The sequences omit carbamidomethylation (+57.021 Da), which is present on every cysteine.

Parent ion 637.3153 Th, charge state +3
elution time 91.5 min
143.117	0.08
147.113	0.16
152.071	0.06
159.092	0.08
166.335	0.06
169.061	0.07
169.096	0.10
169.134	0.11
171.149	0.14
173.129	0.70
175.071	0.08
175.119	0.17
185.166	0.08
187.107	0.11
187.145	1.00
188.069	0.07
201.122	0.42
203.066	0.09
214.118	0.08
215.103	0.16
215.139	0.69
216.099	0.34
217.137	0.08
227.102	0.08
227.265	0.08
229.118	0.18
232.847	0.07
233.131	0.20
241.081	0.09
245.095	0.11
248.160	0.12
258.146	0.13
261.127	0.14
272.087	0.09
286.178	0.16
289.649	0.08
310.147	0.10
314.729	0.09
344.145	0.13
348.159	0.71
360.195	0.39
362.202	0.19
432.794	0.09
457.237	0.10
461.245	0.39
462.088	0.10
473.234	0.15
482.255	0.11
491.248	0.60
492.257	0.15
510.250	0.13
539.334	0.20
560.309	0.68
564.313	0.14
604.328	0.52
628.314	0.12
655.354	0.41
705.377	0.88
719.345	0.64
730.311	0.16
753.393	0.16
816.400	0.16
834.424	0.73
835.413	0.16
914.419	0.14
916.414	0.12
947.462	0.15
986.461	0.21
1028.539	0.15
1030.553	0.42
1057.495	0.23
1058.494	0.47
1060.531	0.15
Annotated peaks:
- y1 +K, 147.11
- y2 +T, 248.16
- y3 +N, 362.20
- y4 +E, 491.25
- y5 +I, 604.33
- y6 +T, 705.38
- y7 +E, 834.42
- b2 +TV, 201.12
- b3 +M(ox), 348.16
- b4 +I, 461.25
- b5 +V, 560.31
- y4-18, 473.23
- y7-18, 816.40
- a2, 173.13
- int(VVS), 286.18
- int(VM(ox)I), 360.20
Candidate peptides:
#1 TVM(ox)IVVSDSQETIENTK (90%)
PTMs: oxidation on M3
Chemical formula: C79H136N20O32S
Calculated mass: 1908.9350 Da
Error: -5.7 ppm
Share of listed intensity explained: 41%
Cleavages seen: 11 of 16
Protein: DNA binding HTH domain-containing protein (B9G79_12555, A0A1Z3NA56)
Residues: 4-20
Taxon: Bdellovibrio bacteriovorus
Stretches of unproven order: T1-V2, V6-Q10

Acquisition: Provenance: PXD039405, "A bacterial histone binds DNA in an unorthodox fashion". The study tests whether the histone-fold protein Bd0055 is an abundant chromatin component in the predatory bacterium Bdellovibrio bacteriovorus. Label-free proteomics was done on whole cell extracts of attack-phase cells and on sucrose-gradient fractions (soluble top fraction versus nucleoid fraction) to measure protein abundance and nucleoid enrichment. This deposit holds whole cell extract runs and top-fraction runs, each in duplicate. Whole cell extracts or sucrose-gradient fractions digested with LysC/trypsin (iST PreOmics kit); nano-LC C18 with DMSO/formic acid gradients; data-dependent positive mode on Q Exactive (HCD) or LTQ Orbitrap Velos (CID); MaxQuant label-free quantification. Sample details: organism: Bdellovibrio bacteriovorus; material: cells; extract: whole cell extract; method: Q Exactive, HCD, 120 min gradient. Protein cleavage by trypsin. Fragmented using HCD.